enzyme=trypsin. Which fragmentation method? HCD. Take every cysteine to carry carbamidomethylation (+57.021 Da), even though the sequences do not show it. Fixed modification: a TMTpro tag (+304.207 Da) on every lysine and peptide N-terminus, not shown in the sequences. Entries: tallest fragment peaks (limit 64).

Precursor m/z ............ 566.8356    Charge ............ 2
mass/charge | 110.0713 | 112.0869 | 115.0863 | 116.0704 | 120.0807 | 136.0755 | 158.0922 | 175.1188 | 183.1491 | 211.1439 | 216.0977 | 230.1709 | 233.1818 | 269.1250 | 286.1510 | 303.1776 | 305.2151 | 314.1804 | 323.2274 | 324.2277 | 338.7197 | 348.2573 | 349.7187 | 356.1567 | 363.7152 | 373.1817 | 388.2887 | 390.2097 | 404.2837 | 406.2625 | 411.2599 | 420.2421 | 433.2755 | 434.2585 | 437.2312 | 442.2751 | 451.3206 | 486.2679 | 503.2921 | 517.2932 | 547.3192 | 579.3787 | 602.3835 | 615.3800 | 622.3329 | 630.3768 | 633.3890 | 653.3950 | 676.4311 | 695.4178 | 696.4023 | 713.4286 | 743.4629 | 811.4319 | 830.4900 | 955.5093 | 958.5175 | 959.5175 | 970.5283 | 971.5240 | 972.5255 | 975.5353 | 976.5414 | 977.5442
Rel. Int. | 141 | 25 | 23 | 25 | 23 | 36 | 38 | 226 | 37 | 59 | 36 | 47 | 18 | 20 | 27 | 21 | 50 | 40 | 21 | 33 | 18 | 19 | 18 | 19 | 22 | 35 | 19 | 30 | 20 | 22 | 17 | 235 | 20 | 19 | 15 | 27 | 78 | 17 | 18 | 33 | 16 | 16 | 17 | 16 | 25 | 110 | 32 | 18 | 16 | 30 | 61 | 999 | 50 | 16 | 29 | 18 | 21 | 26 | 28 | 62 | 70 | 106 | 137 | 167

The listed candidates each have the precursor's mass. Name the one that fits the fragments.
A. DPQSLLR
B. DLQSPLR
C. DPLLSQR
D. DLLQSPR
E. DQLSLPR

Option: C; peptide: DPLLSQR.

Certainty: 0.99
Annotation:
imm. R-NH3: 112.0869
y1-NH3: 158.0922
y1: 175.1188
int. PL-CO: 183.1491
int. PL: 211.1439
int. SQ: 216.0977
y2-NH3: 286.1510
y2: 303.1776
tag ion: 305.2151
int. PLL: 324.2277
y3-NH3: 373.1817
y3: 390.2097
int. PLLS: 411.2599
b1: 420.2421
y4-NH3: 486.2679
y4: 503.2921
b2: 517.2932
a3: 602.3835
b3: 630.3768
y6-H2O: 695.4178
y6-NH3: 696.4023
y6: 713.4286
b4: 743.4629
b5: 830.4900